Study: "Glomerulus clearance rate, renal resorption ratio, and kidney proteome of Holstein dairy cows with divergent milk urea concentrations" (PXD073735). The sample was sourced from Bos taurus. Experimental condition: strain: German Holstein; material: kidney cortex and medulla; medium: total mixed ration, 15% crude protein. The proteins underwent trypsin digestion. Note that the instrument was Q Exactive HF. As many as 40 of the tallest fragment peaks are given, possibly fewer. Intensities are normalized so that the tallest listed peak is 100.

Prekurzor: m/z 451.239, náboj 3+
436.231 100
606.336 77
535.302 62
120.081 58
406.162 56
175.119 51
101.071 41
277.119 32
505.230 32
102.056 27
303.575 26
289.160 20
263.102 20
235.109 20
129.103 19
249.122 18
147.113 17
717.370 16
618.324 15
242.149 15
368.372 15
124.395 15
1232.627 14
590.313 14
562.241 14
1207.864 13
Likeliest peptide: FEEVLQAVFNR
P(correct): 0.99
Matched intensity: 75% | Species: Bos taurus
Peak labels: 175.119 y1 +R, 289.160 y2 +N, 436.231 y3 +F, 535.302 y4 +V, 606.336 y5 +A, 277.119 b2 +FE, 406.162 b3 +E, 505.230 b4 +V, 717.370 y6-NH3, 249.122 a2, 242.149 internal-LQ, 101.071 imm. Q, 102.056 imm. E, 120.081 imm. F